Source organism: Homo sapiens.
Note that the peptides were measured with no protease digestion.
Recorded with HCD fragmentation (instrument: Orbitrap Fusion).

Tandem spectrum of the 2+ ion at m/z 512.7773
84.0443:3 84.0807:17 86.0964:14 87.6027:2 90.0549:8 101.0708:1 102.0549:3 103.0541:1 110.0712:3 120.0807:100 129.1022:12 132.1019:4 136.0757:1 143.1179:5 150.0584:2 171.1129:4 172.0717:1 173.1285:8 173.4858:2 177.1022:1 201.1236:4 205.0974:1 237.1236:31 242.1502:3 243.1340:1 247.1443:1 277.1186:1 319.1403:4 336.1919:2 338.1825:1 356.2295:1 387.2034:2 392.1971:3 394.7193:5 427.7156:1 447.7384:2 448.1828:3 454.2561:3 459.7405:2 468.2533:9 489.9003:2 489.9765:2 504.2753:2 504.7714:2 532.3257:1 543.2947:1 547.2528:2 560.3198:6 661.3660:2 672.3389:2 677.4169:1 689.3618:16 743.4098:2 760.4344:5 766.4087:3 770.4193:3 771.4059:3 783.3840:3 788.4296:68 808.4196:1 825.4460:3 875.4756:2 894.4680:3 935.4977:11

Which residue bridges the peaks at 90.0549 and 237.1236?
The spacing comes out at 147.0687. That corresponds to phenylalanine (F), residue mass 147.0684.

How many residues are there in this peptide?
The peptide has 9 residues.

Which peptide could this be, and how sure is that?
- KLNGFEVFA	99%

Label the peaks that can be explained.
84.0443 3 immonium E-H2O
84.0807 17 immonium K-NH3
86.0964 14 immonium L/I
87.6027 2 ?
90.0549 8 y_1
101.0708 1 ?
102.0549 3 immonium E
103.0541 1 ?
110.0712 3 ?
120.0807 100 immonium F
129.1022 12 ?
132.1019 4 ?
136.0757 1 ?
143.1179 5 ?
150.0584 2 ?
171.1129 4 ?
172.0717 1 int. NG
173.1285 8 ?
173.4858 2 ?
177.1022 1 int. GF-CO
201.1236 4 ?
205.0974 1 int. GF
237.1236 31 y_2
242.1502 3 ?
243.1340 1 ?
247.1443 1 int. VF
277.1186 1 int. FE
319.1403 4 int. NGF
336.1919 2 y_3
338.1825 1 ?
356.2295 1 b_3
387.2034 2 ?
392.1971 3 ?
394.7193 5 b_7^2+
427.7156 1 ?
447.7384 2 ?
448.1828 3 int. NGFE
454.2561 3 ?
459.7405 2 b_8-NH3^2+
468.2533 9 b_8^2+
489.9003 2 ?
489.9765 2 ?
504.2753 2 ?
504.7714 2 ?
532.3257 1 a_5
543.2947 1 b_5-NH3
547.2528 2 ?
560.3198 6 b_5
661.3660 2 a_6
672.3389 2 b_6-NH3
677.4169 1 ?
689.3618 16 b_6
743.4098 2 ?
760.4344 5 a_7
766.4087 3 ?
770.4193 3 b_7-H2O
771.4059 3 b_7-NH3
783.3840 3 ?
788.4296 68 b_7
808.4196 1 ?
825.4460 3 ?
875.4756 2 ?
894.4680 3 ?
935.4977 11 b_8

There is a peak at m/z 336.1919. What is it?
m/z 336.1919: y_3, the last 3 residues (VFA), charge 1+.

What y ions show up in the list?
y1, y2 and y3.

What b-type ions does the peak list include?
b3, b5, b6, b7 and b8.

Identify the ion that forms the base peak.
The peak at m/z 120.0807 belongs to immonium F, i.e. the immonium ion of phenylalanine.